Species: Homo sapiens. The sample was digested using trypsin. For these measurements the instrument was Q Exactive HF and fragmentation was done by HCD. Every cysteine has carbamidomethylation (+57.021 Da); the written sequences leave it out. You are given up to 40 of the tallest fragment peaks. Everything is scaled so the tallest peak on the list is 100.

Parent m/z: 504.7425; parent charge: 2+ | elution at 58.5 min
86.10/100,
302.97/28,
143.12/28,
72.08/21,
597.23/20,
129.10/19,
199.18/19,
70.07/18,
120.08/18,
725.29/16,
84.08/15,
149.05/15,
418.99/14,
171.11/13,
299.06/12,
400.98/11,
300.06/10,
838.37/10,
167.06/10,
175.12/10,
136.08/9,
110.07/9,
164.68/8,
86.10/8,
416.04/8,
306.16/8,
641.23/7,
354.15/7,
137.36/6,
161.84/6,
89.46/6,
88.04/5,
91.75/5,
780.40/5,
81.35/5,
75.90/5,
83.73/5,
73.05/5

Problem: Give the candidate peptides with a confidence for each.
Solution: GLLQCMMR
ID confidence: 0.99
Could also be: none close

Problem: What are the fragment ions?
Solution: 86.10 [immonium L/I]; 143.12 [a_2]; 171.11 [b_2]; 175.12 [y_1]; 306.16 [y_2]; 597.23 [y_4]; 725.29 [y_5]; 838.37 [y_6]

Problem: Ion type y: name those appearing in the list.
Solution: y1, y2, y4, y5 and y6.

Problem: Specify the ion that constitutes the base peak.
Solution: The ion immonium L/I gives the peak at m/z 86.10; it corresponds to the immonium ion of leucine or isoleucine.

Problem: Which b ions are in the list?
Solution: b2.

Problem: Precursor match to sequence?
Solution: The calculated m/z is 504.7430, so the error is -1.0 ppm.